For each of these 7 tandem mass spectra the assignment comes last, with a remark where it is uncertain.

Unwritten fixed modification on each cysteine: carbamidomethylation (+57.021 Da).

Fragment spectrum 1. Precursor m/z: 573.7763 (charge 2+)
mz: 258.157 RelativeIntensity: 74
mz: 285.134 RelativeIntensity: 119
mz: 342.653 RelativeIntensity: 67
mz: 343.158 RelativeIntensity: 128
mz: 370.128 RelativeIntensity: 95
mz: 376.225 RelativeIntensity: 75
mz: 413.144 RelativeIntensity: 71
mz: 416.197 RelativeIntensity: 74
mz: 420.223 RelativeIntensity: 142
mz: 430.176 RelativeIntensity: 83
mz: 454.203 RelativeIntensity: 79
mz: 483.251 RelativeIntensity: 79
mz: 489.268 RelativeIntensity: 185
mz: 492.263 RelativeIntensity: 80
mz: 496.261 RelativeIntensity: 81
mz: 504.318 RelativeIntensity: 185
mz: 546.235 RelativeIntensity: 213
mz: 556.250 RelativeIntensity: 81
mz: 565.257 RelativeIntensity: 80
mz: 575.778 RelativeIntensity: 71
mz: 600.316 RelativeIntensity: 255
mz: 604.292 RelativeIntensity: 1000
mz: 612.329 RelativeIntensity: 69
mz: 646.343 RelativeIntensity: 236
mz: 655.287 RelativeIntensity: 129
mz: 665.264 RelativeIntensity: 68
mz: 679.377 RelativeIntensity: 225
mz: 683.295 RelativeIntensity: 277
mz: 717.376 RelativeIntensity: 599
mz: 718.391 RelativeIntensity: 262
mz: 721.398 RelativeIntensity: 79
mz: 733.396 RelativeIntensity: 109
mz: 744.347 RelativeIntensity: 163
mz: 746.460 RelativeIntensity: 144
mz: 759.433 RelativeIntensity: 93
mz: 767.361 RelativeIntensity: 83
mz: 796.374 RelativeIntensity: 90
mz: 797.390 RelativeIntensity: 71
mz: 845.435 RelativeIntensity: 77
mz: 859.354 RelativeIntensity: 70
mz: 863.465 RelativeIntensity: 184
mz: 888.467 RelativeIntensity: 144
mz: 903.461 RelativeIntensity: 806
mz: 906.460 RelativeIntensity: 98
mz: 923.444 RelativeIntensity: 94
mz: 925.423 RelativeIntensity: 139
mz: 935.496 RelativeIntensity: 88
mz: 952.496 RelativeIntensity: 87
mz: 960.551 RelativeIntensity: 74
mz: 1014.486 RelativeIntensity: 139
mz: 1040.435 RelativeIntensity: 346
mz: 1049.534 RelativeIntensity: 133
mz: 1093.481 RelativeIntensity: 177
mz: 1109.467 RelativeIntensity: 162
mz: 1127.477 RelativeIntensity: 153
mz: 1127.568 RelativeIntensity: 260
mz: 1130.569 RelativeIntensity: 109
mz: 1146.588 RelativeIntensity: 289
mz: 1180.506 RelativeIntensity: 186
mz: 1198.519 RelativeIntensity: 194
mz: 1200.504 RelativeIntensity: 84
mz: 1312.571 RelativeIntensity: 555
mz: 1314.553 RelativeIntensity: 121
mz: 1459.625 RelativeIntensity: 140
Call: N[Deamidated]QWIDNVEK
Match probability: 70%
Competing matches: NQ[Deamidated]WIDNVEK 25%
Same sequence; the site is what is uncertain.
From protein: Vinculin (VCL, P18206)
Precursor neutral mass: 1145.538 Da
Annotated peaks for the leading candidate:
489.268: y4
604.292: y5
717.376: y6
903.461: y7
430.176: b3
1014.486: y8-NH3
413.144: b3-NH3
565.257: precursor-NH3^2+

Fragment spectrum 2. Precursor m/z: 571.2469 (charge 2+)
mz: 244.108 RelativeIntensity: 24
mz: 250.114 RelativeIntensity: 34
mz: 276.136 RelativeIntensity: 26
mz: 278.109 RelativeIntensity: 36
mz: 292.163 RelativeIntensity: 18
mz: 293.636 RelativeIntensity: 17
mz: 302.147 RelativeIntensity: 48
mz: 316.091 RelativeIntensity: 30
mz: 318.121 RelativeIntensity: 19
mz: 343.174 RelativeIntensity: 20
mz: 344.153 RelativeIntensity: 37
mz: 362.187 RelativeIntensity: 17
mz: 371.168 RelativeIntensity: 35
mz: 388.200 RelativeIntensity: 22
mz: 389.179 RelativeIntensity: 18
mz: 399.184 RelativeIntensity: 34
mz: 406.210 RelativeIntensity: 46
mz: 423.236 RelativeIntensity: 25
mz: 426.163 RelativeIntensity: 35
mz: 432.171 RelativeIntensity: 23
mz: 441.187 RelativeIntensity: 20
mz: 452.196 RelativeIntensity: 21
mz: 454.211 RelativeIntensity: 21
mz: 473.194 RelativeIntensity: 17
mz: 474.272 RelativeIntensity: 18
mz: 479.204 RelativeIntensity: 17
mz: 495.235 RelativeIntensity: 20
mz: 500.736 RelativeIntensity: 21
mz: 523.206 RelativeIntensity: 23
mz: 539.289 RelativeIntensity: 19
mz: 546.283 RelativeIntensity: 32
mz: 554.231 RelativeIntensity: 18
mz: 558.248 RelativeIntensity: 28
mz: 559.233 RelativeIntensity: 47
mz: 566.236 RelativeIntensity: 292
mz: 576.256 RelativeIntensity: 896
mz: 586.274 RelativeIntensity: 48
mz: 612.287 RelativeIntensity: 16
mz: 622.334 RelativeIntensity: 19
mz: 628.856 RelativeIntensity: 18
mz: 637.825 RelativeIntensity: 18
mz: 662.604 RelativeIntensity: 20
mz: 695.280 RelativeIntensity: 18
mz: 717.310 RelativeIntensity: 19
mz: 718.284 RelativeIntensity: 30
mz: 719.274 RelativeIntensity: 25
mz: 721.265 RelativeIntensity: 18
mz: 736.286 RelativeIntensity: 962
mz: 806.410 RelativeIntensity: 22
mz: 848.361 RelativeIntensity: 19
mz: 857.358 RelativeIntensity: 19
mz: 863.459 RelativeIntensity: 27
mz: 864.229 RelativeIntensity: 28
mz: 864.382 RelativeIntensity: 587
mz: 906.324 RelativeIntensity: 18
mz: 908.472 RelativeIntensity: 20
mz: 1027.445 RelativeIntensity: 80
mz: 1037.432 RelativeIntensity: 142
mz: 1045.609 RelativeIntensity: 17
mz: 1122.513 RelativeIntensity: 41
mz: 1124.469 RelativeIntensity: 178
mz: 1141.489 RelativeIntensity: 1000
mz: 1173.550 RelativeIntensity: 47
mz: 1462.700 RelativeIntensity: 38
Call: NYKCPSGCR
Match probability: 99%
Calculated monoisotopic mass: 1140.4804 Da
Intensity explained: 73%
From protein: Fibrinogen alpha chain (FGA, P02671)
Precursor neutral mass: 1140.479 Da
Peptide ends: one end was not made by the enzyme
Annotated peaks:
479.204: y4
576.256: y5
736.286: y6
864.382: y7
1027.445: y8
406.210: b3
566.236: b4
318.121: y2-NH3
558.248: y5-H2O
559.233: y5-NH3
718.284: y6-H2O
388.200: b3-H2O
389.179: b3-NH3
1141.489: precursor
292.163: YK internal
452.196: YKC internal

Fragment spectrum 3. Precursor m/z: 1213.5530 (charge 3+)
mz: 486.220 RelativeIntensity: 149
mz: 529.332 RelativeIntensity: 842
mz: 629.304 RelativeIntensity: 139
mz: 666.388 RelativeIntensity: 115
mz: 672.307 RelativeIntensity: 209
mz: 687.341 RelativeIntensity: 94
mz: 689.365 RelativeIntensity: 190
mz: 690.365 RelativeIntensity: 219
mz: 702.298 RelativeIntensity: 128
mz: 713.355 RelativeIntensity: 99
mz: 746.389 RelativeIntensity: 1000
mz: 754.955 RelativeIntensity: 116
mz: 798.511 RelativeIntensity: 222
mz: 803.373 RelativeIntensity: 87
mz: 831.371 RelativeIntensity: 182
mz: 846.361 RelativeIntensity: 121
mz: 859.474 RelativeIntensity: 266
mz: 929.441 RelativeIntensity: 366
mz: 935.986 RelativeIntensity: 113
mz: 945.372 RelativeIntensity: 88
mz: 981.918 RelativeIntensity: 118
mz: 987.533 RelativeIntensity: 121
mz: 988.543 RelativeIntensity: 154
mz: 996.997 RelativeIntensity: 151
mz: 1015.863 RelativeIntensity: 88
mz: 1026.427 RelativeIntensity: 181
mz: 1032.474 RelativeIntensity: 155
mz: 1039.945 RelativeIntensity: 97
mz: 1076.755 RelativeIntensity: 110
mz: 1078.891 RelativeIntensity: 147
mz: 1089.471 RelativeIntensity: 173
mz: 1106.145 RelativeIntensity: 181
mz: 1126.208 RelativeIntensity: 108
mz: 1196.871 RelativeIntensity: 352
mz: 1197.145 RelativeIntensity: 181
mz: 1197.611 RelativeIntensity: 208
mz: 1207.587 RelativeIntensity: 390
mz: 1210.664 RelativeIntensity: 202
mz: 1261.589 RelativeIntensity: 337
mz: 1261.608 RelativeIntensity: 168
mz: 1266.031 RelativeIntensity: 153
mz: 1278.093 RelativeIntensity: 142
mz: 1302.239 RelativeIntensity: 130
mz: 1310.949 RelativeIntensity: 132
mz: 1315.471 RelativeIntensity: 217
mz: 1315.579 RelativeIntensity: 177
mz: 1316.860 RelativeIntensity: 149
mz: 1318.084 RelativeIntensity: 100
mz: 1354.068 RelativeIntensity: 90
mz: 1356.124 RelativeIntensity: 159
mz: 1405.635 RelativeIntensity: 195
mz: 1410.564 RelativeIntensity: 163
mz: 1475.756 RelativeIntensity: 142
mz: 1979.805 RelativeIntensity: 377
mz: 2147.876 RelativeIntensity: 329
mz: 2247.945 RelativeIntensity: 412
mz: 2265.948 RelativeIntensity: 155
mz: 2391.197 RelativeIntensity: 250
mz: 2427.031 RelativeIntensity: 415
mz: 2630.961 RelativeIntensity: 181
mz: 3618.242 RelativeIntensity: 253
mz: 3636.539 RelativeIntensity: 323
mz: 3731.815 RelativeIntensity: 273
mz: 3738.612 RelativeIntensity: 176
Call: VQEEWGTVCNN[Deamidated]GWSMEAVSVICNQLGCPTAIK
Match probability: 75%
Competing matches: VQEEWGTVCN[Deamidated]NGWSMEAVSVICNQLGCPTAIK 10%
From protein: Scavenger receptor cysteine-rich type 1 protein M130 (CD163, Q86VB7)
Precursor neutral mass: 3637.637 Da
Annotated peaks for the leading candidate:
529.332: y5
689.365: y6
746.389: y7
859.474: y8
987.533: y9
1261.608: y11
486.220: b4
672.307: b5
929.441: b8
1089.471: b9
1979.805: b17
2147.876: b19-H2O
2247.945: b20-NH3

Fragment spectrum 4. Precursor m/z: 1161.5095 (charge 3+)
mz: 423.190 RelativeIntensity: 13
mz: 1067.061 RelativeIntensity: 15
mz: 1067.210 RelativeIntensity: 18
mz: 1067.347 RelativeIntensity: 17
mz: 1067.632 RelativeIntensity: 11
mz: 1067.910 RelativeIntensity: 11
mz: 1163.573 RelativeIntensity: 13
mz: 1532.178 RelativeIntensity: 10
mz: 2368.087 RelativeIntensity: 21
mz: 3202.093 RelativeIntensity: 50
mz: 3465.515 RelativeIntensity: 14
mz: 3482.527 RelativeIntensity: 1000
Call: TGYTPDITGTSCVDLNECNQAPKPCNFICK, carrying a sodium ion in place of a proton (+21.982 Da) at an undetermined site
Match probability: 40%
Competing matches: other 60%
Precursor neutral mass: 3481.507 Da
Annotated peaks:
1163.573: y9
423.190: b4
1532.178: b27^2+
3482.527: precursor

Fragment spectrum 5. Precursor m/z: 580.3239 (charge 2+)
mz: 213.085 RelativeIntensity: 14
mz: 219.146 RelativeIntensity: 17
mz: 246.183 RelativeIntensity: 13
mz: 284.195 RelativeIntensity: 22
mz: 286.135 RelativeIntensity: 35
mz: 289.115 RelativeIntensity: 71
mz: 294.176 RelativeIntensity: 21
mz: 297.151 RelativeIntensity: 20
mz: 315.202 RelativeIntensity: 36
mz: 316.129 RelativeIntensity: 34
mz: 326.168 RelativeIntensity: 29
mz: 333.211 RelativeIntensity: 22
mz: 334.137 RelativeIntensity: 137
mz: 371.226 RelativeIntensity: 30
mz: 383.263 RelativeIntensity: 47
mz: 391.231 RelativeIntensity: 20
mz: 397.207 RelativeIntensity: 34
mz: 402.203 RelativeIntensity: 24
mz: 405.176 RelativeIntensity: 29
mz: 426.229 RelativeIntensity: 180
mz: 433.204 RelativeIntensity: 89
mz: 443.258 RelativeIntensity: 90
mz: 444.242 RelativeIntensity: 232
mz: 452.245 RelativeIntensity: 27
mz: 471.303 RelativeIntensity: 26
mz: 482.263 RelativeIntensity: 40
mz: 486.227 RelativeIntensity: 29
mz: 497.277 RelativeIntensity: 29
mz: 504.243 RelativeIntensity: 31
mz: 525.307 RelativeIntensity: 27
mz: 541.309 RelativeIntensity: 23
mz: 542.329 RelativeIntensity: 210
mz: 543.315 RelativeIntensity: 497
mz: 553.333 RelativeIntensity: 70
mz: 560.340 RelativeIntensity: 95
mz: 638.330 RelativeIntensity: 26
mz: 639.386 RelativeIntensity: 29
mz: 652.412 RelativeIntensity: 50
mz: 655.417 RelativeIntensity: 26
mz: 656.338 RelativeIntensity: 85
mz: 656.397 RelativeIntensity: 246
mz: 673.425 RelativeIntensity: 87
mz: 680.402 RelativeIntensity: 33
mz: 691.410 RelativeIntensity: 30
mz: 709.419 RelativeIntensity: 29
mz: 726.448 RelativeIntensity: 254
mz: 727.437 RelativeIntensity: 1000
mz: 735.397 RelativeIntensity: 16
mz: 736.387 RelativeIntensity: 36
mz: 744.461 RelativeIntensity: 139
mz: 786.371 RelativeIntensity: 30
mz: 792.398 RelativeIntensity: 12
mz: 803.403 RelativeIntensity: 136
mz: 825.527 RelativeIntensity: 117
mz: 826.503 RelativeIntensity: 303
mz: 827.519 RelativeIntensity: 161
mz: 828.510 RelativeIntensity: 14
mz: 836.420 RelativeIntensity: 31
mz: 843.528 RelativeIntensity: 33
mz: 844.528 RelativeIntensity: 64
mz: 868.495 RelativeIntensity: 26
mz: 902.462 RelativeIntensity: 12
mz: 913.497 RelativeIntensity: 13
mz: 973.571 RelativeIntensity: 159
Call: DAFVAIVQ[Ammonia-loss]SVK
Match probability: 70%
Competing matches: other 30%
Precursor neutral mass: 1158.633 Da
Annotated peaks:
246.183: y2
333.211: y3
444.242: y4
543.315: y5
656.397: y6
727.437: y7
826.503: y8
973.571: y9
334.137: b3
433.204: b4
504.243: b5
315.202: y3-H2O
426.229: y4-H2O
525.307: y5-H2O
709.419: y7-H2O
316.129: b3-H2O
486.227: b5-H2O
284.195: VAI internal
383.263: VAIV internal
397.207: VQ[Ammonia-loss]SV internal

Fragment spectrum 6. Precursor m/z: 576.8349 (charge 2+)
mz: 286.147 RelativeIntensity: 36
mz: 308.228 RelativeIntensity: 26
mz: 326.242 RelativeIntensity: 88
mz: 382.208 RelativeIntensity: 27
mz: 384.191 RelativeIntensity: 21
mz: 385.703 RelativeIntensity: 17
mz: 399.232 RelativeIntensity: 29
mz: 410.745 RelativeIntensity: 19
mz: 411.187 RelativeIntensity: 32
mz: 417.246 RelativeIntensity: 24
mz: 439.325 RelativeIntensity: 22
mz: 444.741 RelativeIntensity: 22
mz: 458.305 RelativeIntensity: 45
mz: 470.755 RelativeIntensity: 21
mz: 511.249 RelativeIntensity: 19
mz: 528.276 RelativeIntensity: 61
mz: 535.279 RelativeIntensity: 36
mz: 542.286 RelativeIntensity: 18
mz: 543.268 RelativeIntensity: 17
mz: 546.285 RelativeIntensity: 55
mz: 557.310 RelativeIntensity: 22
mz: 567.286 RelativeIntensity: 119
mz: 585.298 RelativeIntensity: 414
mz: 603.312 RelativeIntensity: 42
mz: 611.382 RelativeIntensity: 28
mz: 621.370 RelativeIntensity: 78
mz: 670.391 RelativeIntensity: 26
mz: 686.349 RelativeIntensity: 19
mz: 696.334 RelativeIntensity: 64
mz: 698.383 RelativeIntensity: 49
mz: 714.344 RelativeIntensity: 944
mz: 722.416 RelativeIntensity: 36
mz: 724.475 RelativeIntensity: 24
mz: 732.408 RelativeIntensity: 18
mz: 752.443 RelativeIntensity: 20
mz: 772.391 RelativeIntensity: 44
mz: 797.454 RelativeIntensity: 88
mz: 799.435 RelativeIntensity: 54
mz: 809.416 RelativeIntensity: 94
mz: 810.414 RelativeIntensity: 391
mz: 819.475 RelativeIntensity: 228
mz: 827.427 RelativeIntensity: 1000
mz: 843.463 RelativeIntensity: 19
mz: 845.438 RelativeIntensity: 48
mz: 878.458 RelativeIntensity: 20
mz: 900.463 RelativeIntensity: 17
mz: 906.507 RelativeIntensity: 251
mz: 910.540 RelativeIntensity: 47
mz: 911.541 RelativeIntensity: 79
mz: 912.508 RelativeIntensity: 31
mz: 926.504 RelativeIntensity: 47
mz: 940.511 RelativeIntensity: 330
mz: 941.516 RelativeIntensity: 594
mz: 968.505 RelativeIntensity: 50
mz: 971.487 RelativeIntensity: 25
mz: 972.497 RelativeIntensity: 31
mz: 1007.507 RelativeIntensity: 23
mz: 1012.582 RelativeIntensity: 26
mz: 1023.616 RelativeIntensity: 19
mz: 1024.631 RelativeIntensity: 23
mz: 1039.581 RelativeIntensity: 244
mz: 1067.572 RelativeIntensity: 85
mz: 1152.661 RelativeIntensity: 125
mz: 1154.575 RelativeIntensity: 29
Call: no confident match
Precursor neutral mass: 1151.655 Da

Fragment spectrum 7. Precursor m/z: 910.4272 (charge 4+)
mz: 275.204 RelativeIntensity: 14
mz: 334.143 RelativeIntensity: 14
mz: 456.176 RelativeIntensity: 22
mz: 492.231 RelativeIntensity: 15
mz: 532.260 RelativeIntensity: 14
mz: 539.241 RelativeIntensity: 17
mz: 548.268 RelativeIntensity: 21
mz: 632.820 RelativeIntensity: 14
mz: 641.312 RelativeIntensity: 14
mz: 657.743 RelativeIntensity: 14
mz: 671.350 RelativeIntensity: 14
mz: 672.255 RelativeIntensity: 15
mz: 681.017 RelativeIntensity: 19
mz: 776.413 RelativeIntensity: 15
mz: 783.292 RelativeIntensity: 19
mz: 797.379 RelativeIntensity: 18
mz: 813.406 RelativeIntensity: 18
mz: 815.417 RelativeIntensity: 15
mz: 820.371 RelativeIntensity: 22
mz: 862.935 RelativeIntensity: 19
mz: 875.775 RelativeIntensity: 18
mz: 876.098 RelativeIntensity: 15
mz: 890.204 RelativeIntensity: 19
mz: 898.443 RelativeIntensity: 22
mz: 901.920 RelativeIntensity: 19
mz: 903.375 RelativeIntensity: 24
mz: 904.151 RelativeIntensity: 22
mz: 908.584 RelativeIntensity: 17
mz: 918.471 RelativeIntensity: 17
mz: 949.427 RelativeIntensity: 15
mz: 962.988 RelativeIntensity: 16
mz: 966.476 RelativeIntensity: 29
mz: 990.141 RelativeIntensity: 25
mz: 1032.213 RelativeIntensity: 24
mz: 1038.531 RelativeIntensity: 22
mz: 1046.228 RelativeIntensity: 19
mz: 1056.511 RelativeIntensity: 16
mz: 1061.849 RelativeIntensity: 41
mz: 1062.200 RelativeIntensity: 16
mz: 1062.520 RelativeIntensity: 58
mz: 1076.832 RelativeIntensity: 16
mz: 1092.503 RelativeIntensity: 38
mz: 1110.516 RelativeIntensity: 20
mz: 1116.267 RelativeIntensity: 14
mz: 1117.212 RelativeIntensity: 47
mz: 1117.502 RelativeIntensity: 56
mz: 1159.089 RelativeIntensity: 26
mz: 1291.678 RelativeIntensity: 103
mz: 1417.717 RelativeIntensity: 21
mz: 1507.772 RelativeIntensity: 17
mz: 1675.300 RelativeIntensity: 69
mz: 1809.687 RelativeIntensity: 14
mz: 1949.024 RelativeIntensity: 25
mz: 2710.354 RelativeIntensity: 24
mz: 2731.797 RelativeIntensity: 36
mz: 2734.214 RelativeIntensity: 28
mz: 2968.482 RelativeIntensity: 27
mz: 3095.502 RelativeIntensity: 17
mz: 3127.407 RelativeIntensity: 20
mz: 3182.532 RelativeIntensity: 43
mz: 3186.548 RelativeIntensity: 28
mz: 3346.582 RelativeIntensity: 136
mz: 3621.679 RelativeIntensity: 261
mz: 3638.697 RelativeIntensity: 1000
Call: EYYSEADASHCIHQ[Deamidated]ILESVNHIHQHDIVHR
Match probability: 70%
Competing matches: EYYSEADASHCIHQILESVN[Deamidated]HIHQHDIVHR 10%; other 20%
Same sequence; the site is what is uncertain.
From protein: Calcium/calmodulin-dependent protein kinase type II subunit gamma (CAMK2G, Q13555)
Precursor neutral mass: 3637.680 Da
Annotated peaks for the leading candidate:
776.413: y6
1291.678: y10
1038.531: y17^2+
2710.354: y22
1061.849: y27^3+
3346.582: y28
456.176: b3
672.255: b5
903.375: b15^2+
1117.502: b19^2+
1076.832: b27^3+
3638.697: precursor

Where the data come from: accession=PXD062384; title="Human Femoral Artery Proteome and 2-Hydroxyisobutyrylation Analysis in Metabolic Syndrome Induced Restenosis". Sample organism: Homo sapiens. The study examines how metabolic syndrome relates to restenosis after stenting in peripheral arterial disease, profiling the proteome and lysine 2-hydroxyisobutyrylation (Khib) in human femoral artery tissue. Whole-proteome and Khib-modified peptide analyses were performed on restenotic vessels from patients with and without metabolic syndrome. Tissue ground in liquid nitrogen, lysed in Triton X-100 buffer with protease inhibitors, acetone precipitated, trypsin digested, reduced and alkylated, desalted on Strata X SPE; Khib peptide enrichment for the modification analysis; timsTOF Pro LC-MS/MS. The digest was prepared with trypsin. Spectra were acquired on timsTOF Pro. Peaks come from MaxQuant's processed lists, in which most multiply charged fragments are given as 1+.